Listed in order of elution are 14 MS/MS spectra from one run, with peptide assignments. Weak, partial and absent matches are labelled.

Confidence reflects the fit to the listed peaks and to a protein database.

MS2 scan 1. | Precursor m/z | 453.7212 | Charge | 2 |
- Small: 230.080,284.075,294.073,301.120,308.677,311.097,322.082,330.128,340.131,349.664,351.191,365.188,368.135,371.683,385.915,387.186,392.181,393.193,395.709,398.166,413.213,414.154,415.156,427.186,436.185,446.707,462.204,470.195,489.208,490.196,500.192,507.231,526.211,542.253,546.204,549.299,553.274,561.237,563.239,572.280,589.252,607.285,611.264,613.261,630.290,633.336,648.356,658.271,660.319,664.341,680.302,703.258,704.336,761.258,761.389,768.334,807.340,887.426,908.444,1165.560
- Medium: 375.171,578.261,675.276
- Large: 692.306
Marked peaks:
507.231 y4
578.261 y5 +A
692.306 y6 +N
375.171 y3-NH3
489.208 y4-H2O
490.196 y4-NH3
561.237 y5-NH3
675.276 y6-NH3
415.156 internal NADN
Suggested sequence: TINADNMK
Confidence: 80%

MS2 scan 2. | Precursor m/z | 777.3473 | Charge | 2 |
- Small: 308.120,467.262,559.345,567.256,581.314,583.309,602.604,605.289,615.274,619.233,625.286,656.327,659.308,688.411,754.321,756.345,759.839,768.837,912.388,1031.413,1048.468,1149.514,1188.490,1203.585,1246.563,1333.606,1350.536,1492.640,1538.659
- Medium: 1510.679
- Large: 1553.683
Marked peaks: none
Suggested sequence: no peptide assigned

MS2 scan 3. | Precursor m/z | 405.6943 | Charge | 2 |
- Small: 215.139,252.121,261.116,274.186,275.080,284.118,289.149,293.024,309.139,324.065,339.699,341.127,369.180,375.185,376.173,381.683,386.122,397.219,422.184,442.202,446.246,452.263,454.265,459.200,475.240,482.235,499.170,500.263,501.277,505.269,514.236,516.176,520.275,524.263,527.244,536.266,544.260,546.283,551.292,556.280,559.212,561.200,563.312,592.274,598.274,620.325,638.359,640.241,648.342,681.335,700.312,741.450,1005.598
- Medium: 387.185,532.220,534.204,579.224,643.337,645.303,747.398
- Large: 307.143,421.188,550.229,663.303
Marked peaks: none
Suggested sequence: no peptide assigned

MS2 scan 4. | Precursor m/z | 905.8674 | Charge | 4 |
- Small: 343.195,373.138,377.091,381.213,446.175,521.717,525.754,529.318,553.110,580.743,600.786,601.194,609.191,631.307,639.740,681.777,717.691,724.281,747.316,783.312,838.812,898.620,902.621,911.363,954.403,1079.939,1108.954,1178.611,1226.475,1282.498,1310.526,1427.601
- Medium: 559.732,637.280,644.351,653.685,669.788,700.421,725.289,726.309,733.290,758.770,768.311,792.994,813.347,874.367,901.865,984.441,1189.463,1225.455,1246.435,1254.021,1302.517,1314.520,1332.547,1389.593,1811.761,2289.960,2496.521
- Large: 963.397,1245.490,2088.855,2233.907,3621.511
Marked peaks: none
Suggested sequence: no reliable match

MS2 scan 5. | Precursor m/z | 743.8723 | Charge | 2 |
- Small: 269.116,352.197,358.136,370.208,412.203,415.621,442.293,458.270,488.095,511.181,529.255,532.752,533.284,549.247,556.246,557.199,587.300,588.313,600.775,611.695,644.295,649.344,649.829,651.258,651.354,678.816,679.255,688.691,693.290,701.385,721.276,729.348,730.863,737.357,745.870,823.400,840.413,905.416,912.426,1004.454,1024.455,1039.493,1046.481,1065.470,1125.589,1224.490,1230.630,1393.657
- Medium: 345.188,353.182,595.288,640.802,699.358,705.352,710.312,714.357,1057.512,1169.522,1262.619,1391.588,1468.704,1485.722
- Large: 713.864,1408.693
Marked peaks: none
Suggested sequence: none found

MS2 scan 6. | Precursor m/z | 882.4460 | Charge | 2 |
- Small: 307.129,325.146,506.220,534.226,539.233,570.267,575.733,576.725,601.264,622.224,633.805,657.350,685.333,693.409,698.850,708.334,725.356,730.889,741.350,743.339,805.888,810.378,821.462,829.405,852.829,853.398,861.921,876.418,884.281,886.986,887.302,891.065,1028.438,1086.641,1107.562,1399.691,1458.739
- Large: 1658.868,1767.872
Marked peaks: none
Suggested sequence: no peptide assigned

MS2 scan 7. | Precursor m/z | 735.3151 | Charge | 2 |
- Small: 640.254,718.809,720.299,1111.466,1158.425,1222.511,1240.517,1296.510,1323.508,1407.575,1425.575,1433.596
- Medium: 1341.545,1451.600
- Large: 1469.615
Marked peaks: none
Suggested sequence: unidentified

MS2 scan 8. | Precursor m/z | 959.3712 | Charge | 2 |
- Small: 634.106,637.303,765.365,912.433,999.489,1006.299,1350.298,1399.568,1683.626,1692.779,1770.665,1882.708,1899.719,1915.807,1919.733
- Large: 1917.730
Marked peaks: none
Suggested sequence: unknown

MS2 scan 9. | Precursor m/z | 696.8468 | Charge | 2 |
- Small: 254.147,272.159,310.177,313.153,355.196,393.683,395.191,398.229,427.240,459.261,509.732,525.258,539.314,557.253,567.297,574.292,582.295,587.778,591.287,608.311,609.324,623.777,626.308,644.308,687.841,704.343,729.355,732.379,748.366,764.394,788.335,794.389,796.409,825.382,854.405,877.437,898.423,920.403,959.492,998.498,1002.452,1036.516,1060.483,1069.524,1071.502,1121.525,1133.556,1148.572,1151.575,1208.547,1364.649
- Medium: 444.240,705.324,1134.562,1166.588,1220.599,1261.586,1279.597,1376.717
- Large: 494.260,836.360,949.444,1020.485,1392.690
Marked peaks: none
Suggested sequence: unknown

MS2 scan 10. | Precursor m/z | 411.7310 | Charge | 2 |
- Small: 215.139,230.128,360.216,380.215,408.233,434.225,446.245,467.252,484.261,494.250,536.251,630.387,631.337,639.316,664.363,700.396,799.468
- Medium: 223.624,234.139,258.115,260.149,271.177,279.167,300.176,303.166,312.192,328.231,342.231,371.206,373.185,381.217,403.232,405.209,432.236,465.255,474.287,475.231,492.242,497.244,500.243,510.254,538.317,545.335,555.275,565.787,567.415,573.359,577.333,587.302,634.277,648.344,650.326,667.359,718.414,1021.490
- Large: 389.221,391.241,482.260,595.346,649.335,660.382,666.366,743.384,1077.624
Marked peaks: none
Suggested sequence: unassigned

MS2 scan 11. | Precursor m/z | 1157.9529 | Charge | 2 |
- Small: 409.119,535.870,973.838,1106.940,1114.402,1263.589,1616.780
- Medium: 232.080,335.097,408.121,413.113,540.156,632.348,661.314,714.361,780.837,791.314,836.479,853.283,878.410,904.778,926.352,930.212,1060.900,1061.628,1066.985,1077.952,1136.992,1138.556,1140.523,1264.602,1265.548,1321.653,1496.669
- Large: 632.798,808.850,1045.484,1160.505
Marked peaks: none
Suggested sequence: unidentified

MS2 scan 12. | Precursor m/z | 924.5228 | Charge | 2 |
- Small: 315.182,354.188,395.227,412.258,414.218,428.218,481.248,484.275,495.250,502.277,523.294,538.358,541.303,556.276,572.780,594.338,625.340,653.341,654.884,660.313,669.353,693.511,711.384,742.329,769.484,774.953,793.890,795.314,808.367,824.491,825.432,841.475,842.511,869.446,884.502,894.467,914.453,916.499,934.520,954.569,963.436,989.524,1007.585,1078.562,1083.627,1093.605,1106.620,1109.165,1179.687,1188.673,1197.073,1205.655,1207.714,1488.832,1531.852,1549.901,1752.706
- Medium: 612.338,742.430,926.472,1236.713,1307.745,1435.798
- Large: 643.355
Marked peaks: none
Suggested sequence: no peptide assigned

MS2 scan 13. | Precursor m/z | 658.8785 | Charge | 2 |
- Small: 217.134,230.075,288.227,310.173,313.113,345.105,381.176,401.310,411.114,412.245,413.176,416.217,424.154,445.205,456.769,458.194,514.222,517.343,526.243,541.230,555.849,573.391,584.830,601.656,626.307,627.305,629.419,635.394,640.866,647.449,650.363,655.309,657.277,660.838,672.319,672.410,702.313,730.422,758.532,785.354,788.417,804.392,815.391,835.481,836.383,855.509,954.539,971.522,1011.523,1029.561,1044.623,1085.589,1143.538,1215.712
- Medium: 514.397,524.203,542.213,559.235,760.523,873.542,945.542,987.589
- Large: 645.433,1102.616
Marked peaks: none
Suggested sequence: no confident match

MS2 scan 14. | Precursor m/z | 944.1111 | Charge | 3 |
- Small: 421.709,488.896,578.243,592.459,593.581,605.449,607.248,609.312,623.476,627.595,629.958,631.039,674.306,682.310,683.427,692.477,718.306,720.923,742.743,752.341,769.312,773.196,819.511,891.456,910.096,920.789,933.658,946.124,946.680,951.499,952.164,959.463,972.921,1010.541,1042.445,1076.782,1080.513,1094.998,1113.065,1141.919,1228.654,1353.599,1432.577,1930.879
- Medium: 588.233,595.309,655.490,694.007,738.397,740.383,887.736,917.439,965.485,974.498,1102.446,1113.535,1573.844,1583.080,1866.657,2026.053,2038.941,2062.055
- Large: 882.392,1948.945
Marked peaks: none
Suggested sequence: unassigned

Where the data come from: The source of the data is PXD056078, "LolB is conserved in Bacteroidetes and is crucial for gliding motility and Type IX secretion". Sample: Flavobacterium johnsoniae. Cleavage enzyme: trypsin. The measurements were made on timsTOF Pro.